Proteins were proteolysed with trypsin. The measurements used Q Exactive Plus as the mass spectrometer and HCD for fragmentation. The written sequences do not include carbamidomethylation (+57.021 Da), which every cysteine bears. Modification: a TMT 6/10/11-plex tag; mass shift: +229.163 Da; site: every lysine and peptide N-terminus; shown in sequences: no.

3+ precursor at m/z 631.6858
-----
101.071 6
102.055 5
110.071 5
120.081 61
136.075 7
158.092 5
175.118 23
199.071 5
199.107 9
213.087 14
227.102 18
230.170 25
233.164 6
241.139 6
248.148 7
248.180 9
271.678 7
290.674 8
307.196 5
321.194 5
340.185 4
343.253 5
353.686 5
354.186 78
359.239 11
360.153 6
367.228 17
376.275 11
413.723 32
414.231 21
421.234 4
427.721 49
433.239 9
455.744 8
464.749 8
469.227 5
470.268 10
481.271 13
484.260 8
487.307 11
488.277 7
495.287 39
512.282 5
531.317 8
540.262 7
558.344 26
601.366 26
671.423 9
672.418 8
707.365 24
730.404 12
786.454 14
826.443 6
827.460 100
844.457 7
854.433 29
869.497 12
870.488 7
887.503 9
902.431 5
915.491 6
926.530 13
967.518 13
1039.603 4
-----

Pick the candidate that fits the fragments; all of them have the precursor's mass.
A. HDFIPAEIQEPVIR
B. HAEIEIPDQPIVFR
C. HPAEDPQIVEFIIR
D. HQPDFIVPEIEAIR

Candidate D. The counts of b and y ions that match are 3 for A, 2 for B, 2 for C and 18 for D.

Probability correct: 99%
What each peak is: [(827.460, "y7"), (354.186, "b4^2"), (120.081, "F immonium"), (427.721, "b5^2"), (495.287, "b2"), (854.433, "b5"), (601.366, "y5"), (230.170, "whole tag"), (707.365, "b4"), (175.118, "y1"), (414.231, "y7^2"), (227.102, "internal-PE"), (367.228, "b1"), (213.087, "internal-PD"), (967.518, "b6"), (926.530, "y8"), (730.404, "y6"), (359.239, "y3"), (470.268, "y4-H2O"), (199.107, "internal-PE-CO"), (484.260, "b6^2"), (248.148, "b2^2"), (540.262, "internal-PEIEA"), (488.277, "y4"), (826.443, "a5"), (360.153, "internal-PDF"), (101.071, "Q immonium"), (110.071, "H immonium"), (102.055, "E immonium"), (158.092, "y1-NH3"), (469.227, "internal-PEIE"), (1039.603, "y9"), (340.185, "internal-PEI")]